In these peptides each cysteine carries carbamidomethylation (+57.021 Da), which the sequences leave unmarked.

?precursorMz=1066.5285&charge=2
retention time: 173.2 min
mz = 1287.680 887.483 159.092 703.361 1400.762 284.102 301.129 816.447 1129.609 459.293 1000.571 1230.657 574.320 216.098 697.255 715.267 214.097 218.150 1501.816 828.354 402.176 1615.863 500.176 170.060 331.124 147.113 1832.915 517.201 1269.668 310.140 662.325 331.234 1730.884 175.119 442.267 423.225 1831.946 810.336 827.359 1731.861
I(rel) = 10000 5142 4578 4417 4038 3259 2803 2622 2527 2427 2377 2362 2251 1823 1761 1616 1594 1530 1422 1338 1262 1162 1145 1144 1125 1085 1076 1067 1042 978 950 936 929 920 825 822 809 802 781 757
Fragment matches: y1 (147.113); imm W (159.092); int(NT) (216.098); y2 (218.150); b2-NH3 (284.102); b2 (301.129); int(NTD) (331.124); y3 (331.234); b3 (402.176); y4-NH3 (442.267); y4 (459.293); b4-NH3 (500.176); b4 (517.201); y5 (574.320); y6 (703.361); b6-NH3 (715.267); y7 (816.447); b7-NH3 (828.354); y8 (887.483); y9 (1000.571); y10 (1129.609); y11 (1230.657); y12-H2O (1269.668); y12 (1287.680); y13 (1400.762); y14 (1501.816); y15 (1615.863); y16 (1730.884)
Peptide matches:
- WNTDNTLGTEIAIEDQLAK (0.99)
PTMs: none
Molecular formula: C92H146N24O34
Matched intensity: 84%
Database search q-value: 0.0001
From protein: Non-selective voltage-gated ion channel VDAC2 (VDAC2, A0A674HLV1)
Location: 135-153
Neutral mass: 2131.042 Da
Residues the ladder does not order: W1-N2

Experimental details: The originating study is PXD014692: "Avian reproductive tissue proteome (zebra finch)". This sample is of Taeniopygia guttata origin. Conditions of this sample: run type: fraction series; extract: RIPA buffer protein extract, SDS-PAGE in-gel tryptic digest. The peptides result from digestion with trypsin. The fragmentation method was HCD, and the measurements were made on Q Exactive.